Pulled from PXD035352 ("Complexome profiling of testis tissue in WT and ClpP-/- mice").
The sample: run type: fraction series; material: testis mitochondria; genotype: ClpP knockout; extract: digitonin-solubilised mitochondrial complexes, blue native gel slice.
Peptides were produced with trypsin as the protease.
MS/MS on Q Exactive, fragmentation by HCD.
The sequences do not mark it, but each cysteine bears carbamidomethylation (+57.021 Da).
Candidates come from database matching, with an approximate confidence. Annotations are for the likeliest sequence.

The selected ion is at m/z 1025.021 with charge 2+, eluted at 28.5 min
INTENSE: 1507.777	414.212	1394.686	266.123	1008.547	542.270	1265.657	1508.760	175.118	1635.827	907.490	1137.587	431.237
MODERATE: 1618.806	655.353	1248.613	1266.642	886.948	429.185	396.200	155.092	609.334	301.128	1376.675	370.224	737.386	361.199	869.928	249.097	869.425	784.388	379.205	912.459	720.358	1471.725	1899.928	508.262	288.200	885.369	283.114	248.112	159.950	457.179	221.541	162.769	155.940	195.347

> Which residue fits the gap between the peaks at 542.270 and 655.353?
The residue matching the gap of 113.083 is leucine or isoleucine (L/I), residue mass 113.084.

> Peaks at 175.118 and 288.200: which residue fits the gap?
Spacing 113.082 -> leucine or isoleucine (L/I), residue mass 113.084.

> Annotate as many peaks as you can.
y1 175.118 | int HQ 266.123 | y2 288.200 | int YH 301.128 | int HQL 379.205 | b3-H2O 396.200 | b3 414.212 | int YHQ 429.185 | b4 542.270 | y5 609.334 | b5 655.353 | y6-NH3 720.358 | y6 737.386 | b6 784.388 | y15(2+) 886.948 | y8 907.490 | b7 912.459 | y9 1008.547 | y10 1137.587 | y11-NH3 1248.613 | y11 1265.657 | y12-H2O 1376.675 | y12 1394.686 | y13 1507.777 | y14-NH3 1618.806 | y14 1635.827

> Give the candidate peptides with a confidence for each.
LYHQLEQETGIQTGYLR, 99%

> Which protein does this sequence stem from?
Pyruvate dehydrogenase phosphatase regulatory subunit, mitochondrial (Pdpr, Q7TSQ8), residues 107 to 123.

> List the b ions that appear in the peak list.
b3, b4, b5, b6 and b7.

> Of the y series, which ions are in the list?
y1, y2, y5, y6, y8, y9, y10, y11, y12, y13, y14 and y15.